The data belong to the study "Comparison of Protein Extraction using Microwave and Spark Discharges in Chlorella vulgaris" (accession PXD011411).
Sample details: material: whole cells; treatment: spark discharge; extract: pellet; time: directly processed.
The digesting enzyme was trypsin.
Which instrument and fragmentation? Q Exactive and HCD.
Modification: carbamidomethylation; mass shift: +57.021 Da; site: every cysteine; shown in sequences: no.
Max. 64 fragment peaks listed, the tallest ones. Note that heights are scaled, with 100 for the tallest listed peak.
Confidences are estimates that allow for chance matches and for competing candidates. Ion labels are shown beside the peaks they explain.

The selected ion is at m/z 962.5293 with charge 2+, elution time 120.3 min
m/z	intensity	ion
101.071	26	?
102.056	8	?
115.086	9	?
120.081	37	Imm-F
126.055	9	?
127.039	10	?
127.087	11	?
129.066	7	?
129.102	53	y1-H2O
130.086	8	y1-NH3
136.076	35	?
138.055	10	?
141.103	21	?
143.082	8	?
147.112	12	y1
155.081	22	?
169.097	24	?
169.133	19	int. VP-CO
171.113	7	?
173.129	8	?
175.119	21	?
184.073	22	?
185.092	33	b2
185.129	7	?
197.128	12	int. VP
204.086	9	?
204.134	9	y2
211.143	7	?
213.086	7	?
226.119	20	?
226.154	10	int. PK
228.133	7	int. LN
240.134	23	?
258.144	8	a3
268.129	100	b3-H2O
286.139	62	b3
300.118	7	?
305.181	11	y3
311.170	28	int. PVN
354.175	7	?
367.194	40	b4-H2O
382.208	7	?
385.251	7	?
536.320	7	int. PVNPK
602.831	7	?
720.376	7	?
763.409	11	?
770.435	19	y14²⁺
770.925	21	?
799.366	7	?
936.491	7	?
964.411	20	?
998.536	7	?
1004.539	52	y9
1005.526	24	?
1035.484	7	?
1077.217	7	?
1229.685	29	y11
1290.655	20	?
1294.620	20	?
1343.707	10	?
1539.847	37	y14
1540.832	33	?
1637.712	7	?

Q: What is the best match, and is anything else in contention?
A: [+42.0106]-AATVPVNPKPFLNDLTGK
How sure: confident

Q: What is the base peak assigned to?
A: Ion: b3-H2O. m/z: 268.129. Corresponds to the first 3 residues (AAT), charge 1+ after loss of water.

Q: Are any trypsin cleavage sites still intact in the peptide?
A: There are none.

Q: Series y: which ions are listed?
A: y1, y2, y3, y9, y11 and y14.